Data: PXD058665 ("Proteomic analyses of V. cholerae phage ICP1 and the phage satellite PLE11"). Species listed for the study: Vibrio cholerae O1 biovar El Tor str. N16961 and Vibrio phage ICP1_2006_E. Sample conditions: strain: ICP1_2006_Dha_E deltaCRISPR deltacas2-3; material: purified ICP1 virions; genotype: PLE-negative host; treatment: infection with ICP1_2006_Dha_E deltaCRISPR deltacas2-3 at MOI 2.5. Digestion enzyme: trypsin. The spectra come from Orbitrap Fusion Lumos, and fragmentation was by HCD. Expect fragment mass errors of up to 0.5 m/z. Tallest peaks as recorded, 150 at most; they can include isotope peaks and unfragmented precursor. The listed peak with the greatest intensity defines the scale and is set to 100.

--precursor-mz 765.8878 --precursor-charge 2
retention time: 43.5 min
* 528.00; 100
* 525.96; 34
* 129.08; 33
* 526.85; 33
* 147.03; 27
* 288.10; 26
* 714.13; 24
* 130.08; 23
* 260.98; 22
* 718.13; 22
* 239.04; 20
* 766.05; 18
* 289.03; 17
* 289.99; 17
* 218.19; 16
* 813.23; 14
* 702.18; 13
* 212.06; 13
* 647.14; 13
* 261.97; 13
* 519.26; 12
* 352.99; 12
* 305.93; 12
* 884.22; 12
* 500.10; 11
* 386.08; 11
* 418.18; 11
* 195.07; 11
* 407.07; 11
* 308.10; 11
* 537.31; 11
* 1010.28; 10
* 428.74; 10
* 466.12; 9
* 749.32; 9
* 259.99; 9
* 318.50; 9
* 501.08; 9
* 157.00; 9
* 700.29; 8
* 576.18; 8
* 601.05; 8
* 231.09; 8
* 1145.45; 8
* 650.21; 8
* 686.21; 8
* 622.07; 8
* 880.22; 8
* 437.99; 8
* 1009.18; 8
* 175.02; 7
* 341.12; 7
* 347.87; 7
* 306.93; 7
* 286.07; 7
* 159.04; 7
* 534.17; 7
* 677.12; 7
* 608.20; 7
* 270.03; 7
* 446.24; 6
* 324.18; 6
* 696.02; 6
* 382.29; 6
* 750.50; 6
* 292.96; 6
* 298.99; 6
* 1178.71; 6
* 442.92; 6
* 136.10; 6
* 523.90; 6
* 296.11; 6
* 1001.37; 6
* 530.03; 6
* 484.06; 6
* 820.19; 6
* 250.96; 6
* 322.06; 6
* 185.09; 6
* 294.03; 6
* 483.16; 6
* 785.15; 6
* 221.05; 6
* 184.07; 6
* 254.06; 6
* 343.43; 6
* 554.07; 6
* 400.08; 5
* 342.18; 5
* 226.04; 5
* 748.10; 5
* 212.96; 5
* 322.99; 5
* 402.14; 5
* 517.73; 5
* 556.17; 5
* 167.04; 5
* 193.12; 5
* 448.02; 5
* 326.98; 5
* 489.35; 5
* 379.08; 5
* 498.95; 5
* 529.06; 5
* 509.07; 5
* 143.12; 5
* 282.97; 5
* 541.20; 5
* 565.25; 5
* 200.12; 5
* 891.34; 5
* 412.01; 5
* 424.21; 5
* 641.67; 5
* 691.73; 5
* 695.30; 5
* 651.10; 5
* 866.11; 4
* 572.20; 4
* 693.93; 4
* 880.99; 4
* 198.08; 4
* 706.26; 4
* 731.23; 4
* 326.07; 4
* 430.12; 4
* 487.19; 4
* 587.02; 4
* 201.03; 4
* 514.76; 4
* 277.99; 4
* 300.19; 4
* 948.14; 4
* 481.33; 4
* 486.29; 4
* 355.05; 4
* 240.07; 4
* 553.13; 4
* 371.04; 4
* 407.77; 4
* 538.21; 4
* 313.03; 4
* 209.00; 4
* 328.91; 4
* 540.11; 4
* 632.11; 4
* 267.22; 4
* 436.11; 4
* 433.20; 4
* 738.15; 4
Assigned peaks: 147.03 -> y1, 218.19 -> y2, 418.18 -> y4, 519.26 -> y5, 576.18 -> y6, 647.14 -> y7, 718.13 -> y8, 1001.37 -> y11, 1145.45 -> y13, 386.08 -> b3, 530.03 -> b5, 601.05 -> b6, 714.13 -> b7, 813.23 -> b8, 884.22 -> b9, 129.08 -> y1-H2O, 700.29 -> y8-H2O, 231.09 -> b2-H2O, 686.21 -> a7
Top hit: M[Oxidation]THGSALVAAGTEAAK
Confidence in the match: 90%
Competing matches: MTH[Oxidation]GSALVAAGTEAAK (prob. 5%)
Positional isomers that this scan does not fully resolve.
Formula: C63H107N19O23S; Theoretical neutral mass: 1529.7508 Da; Precursor error: +6.7 ppm; Intensity explained: 20%; Backbone bonds with an ion: 11 of 15; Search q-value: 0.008; Protein: Uncharacterized protein ORF123 (ORF123, F1D1E6); Neutral mass: 1529.761 Da